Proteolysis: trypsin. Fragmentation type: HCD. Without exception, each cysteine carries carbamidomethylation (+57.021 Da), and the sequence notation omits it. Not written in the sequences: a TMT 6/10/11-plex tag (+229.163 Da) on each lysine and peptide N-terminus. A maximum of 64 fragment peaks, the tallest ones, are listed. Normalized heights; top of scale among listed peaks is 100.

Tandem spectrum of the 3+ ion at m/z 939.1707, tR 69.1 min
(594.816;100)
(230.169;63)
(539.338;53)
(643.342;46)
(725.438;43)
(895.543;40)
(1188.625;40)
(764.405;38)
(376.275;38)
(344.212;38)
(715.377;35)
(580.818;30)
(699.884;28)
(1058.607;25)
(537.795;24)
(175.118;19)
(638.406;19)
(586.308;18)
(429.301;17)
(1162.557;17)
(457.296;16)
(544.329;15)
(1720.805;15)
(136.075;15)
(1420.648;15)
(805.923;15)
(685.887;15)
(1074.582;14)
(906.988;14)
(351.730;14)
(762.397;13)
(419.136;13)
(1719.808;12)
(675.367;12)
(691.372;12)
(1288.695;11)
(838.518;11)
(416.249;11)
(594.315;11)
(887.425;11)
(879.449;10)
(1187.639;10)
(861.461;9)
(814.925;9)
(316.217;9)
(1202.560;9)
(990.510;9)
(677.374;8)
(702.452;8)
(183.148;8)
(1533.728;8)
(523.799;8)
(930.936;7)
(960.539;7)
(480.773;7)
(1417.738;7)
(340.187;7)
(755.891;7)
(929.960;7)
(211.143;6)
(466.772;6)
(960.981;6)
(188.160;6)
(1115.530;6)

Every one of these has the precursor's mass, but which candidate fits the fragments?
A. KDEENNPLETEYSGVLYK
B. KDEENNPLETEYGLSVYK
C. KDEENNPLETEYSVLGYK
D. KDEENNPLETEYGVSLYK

B, which is KDEENNPLETEYGLSVYK.

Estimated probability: 99%
Interpreted peaks: 136.08 imm Y, 183.15 internal-PL-CO, 211.14 internal-PL, 230.17 cleaved tag, 340.19 internal-PLE, 351.73 b2++, 376.28 y1, 416.25 b3++, 480.77 b4++, 537.80 b5++, 539.34 y2, 586.31 b6-NH3++, 594.82 b6++, 638.41 y3, 643.34 b7++, 691.37 b8-NH3++, 699.88 b8++, 702.45 b2, 725.44 y4, 755.89 b9-NH3++, 764.41 b9++, 805.92 b10-H2O++, 814.93 b10++, 838.52 y5, 879.45 b11++, 895.54 y6, 960.54 b4, 960.98 b12++, 1058.61 y7, 1074.58 b5, 1187.64 y8, 1188.63 b6, 1288.70 y9, 1417.74 y10